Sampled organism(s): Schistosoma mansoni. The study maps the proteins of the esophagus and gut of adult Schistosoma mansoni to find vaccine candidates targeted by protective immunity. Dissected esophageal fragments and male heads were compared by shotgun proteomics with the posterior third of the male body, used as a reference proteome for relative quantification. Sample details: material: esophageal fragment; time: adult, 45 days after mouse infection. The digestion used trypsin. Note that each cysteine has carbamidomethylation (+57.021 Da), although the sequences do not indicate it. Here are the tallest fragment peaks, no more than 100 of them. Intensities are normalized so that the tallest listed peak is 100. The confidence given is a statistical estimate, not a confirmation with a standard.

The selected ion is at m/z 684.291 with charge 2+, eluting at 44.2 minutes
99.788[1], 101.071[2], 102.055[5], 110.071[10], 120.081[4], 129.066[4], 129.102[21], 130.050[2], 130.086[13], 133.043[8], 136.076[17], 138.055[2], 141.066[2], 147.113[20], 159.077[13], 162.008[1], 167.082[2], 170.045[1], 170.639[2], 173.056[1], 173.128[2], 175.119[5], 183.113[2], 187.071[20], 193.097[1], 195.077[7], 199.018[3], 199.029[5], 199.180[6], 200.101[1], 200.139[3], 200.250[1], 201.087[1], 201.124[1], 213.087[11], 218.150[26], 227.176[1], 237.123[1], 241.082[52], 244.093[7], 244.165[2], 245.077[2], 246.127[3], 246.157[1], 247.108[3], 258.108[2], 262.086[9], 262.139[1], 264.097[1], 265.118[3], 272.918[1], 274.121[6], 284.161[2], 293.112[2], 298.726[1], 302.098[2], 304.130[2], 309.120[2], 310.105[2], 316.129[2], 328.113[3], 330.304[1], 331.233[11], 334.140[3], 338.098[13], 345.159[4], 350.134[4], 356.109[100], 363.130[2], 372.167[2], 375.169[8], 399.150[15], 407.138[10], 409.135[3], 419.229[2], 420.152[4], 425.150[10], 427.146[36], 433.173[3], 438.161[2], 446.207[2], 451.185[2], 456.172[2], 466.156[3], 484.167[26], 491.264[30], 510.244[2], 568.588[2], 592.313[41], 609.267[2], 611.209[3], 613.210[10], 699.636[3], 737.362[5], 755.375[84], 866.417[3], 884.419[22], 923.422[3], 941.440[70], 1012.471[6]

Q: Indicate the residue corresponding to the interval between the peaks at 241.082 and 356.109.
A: Gap: 115.027 | Match: aspartate (D) | Residue mass: 115.027

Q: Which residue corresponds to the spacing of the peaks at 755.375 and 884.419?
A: It works out to 129.044, which fits glutamate (E) (residue mass 129.043).

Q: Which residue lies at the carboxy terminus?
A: K, that is, lysine.

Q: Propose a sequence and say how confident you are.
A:
- (pyro)-QEDAGEYTCIAK 0.99

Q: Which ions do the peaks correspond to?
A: {"Imm-Q": 101.071, "Imm-E": 102.055, "internal AG": 129.066, "y1-H2O": 129.102, "y1-NH3": 130.086, "Imm-C(cam)": 133.043, "Imm-Y": 136.076, "y1": 147.113, "internal DA-CO": 159.077, "internal DA": 187.071, "y2-H2O": 200.139, "y2-NH3": 201.124, "a2": 213.087, "y2": 218.150, "internal YT-CO": 237.123, "b2": 241.082, "internal DAG": 244.093, "internal ED": 245.077, "internal CI-CO": 246.127, "internal YT-H2O": 247.108, "internal AGE": 258.108, "internal TC": 262.086, "internal YT": 265.118, "internal CI": 274.121, "internal EY": 293.112, "a3": 328.113, "y3": 331.233, "b3-H2O": 338.098, "internal CIA": 345.159, "internal GEY": 350.134, "b3": 356.109, "internal TCI": 375.169, "a4": 399.150, "internal YTC-H2O": 407.138, "b4-H2O": 409.135, "internal YTC": 425.150, "b4": 427.146, "internal TCIA": 446.207, "internal GEYT": 451.185, "a5": 456.172, "b5-H2O": 466.156, "b5": 484.167, "y4": 491.264, "y5": 592.313, "b6": 613.210, "y6-H2O": 737.362, "y6": 755.375, "y7": 884.419, "y8-H2O": 923.422, "y8": 941.440, "y9": 1012.471}

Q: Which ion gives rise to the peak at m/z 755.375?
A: The peak at m/z 755.375 is the ion y6, which here means the last 6 residues (YTCIAK), charge 1+.

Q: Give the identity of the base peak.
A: m/z: 356.109 | Ion: b3 | Description: the first 3 residues (QED), charge 1+

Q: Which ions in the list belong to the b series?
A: b2, b3, b4, b5 and b6.

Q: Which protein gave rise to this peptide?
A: Basement membrane-specific heparan sulfate proteoglycan core protein (A0A5K4F322), residues 1742 to 1753 (not unique: other genes encoding it, 1).